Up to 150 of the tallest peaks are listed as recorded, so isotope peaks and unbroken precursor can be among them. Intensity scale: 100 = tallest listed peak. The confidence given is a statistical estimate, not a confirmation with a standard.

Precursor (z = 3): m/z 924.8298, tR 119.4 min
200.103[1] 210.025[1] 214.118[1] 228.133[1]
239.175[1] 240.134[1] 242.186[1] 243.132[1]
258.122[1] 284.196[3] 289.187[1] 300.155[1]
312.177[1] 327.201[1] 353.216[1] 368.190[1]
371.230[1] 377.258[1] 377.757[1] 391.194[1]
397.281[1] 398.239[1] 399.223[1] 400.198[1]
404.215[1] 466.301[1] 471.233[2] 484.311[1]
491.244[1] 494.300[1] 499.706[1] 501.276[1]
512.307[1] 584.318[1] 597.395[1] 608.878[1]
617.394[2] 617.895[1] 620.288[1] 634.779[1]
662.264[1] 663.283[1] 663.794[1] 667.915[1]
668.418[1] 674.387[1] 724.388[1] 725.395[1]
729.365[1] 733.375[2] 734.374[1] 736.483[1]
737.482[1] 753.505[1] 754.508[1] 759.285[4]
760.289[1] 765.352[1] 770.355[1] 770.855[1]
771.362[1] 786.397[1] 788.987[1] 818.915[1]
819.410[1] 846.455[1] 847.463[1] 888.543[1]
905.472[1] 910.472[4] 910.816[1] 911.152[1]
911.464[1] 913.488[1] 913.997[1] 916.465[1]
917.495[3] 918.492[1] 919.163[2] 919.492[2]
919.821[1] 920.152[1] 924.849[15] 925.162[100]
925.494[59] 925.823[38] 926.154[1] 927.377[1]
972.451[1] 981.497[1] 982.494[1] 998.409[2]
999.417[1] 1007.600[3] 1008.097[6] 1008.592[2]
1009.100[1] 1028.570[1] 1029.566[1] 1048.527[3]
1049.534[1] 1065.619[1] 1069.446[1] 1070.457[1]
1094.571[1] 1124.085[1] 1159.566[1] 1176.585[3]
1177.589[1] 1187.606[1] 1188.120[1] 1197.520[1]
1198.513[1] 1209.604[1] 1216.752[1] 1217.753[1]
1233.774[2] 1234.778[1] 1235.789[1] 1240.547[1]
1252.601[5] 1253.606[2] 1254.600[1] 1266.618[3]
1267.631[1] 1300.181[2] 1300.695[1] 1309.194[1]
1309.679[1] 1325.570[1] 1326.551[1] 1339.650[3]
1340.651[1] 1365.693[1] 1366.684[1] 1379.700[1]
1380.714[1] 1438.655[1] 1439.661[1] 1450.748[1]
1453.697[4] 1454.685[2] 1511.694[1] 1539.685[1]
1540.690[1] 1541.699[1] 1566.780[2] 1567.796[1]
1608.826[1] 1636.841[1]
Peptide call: C[Pyro-carbamidomethyl]AWSRDPAAAQAGITPAAQLPVLLRR (prob. 0.35)
Ion assignments:
y20^2 iso1	1008.10
b6	759.29
y20^2	1007.60
y20^2 iso2	1008.59
y11	1233.77
precursor-NH3^3	919.16
y11^2	617.39
precursor-NH3^3 iso1	919.49
b9	998.41
y11 iso1	1234.78
b6 iso1	760.29
b15	1539.69
b13	1325.57
b15 iso1	1540.69
y11-NH3	1216.75
y6	753.51
y6-NH3	736.48
precursor-NH3^3 iso2	919.82
y11-NH3 iso1	1217.75
b10	1069.45
y20^2 iso3	1009.10
b8	927.38
y11^2 iso1	617.90
y6^2	377.26
b15^2	770.36
b10 iso1	1070.46
b11	1197.52
y12^2 iso1	668.42
y12^2	667.92
b15^2 iso1	770.86
b14	1438.66
int(PAA)	240.13
int(AAA)	214.12
int(PAAQ)	368.19
b12^2	634.78
b15 iso2	1541.70
b14 iso1	1439.66
precursor-NH3^3 iso3	920.15
b9^2	499.71
y6-NH3 iso1	737.48
y6^2 iso1	377.76
b13^2	663.28
y11-NH3^2	608.88
y6 iso1	754.51
b15^2 iso2	771.36
a15	1511.69
b11 iso1	1198.51
b9 iso1	999.42
y11 iso2	1235.79

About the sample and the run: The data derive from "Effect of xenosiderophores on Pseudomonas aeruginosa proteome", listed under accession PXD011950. The material is from Pseudomonas aeruginosa PAO1. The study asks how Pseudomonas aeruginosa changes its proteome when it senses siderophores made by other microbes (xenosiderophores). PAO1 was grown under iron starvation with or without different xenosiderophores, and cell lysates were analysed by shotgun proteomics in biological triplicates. Experimental condition: strain: PAO1; material: cell lysate; medium: iron-starvation medium. The digesting enzyme was trypsin. Instrument: Q Exactive.